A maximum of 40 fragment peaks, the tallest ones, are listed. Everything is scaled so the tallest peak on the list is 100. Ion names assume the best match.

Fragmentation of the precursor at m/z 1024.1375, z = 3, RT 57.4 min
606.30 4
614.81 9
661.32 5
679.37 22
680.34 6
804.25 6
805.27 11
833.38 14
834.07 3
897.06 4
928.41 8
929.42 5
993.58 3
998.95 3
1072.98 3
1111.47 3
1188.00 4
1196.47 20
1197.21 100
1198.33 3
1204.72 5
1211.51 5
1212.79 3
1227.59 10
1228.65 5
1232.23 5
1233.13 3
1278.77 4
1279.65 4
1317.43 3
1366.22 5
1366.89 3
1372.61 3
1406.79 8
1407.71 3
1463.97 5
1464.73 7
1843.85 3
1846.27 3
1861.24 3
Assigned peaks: y(13)++ at 606.30, b(8)-H2O at 661.32, b(8) at 679.37, b(8) M+1 at 680.34, y(19)++ at 897.06, y(10) at 928.41, y(10) M+1 at 929.42, y(23)++ at 1111.47, y(25)++ at 1196.47, y(13) at 1211.51, y(26)++ at 1232.23, b(14) at 1278.77, y(28)++ at 1317.43, b(15) at 1406.79, b(15) M+1 at 1407.71, b(16) at 1463.97
Likeliest peptide: GLPGP(ox)P(ox)GAP(ox)GPQGFQGPP(ox)GEPGEP(ox)GGSGPMGPR
Reliability: 20%
Competing matches: GLP(ox)GPP(ox)GAPGP(ox)QGFQGPP(ox)GEPGEP(ox)GGSGPMGPR (15%); anything else (65%)
Neutral mass: 3069.391 Da

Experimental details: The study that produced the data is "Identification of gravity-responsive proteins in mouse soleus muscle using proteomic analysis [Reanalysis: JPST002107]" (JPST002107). Sampled organism(s): Mus musculus. Sample details: strain: C57BL/6J; material: soleus muscle; treatment: hypergravity. Digestion: trypsin. The mass spectrometer used for acquisition was LTQ Orbitrap Elite. Fragment m/z values are accurate only to about 0.5.